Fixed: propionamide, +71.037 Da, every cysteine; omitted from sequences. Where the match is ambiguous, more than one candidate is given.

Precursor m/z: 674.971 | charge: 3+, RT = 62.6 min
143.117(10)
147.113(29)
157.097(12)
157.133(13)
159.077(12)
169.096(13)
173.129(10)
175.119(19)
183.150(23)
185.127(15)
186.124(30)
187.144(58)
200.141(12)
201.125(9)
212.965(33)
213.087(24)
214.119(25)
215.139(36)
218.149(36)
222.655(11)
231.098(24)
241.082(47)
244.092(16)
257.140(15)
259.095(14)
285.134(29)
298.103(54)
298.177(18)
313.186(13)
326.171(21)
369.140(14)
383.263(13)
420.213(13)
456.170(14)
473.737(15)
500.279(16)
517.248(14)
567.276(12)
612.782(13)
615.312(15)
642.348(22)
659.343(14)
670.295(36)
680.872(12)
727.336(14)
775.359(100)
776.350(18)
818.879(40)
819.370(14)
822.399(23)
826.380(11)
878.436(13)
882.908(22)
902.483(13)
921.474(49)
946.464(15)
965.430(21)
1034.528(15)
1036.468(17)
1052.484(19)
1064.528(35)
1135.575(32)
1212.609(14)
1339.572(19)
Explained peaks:
147.113  y_1
218.149  y_2
420.213  y_4
567.276  y_5
946.464  y_8
473.737  y_8++
612.782  y_10++
1339.572  y_11
670.295  y_11++
775.359  y_13++
818.879  y_14++
882.908  y_16++
259.095  b_2
200.141  y_2-H2O
201.125  y_2-NH3
241.082  b_2-H2O
298.103  b_3-H2O
369.140  b_4-H2O
456.170  b_5-H2O
231.098  a_2
298.177  internal-SPL
326.171  internal-PLD
Leading candidate: EEGASPLDYDHELFSN(deam)AK (confidence 98%)
Formula: C88H127N21O34
Calculated monoisotopic mass: 2021.8854 Da
Explained intensity: 41%
Backbone bonds with an ion: 10 of 17
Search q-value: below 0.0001
Taxon: Bos taurus
Observed mass: 2021.891 Da
Order not fixed by the main ion series: G3-A4, P6-L7, Y9-D10, H11-L13, S15-N16

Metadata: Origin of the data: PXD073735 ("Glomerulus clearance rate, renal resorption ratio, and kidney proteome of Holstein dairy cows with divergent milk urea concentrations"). Source species: Bos taurus. For digestion, trypsin was used. The instrument was Q Exactive HF.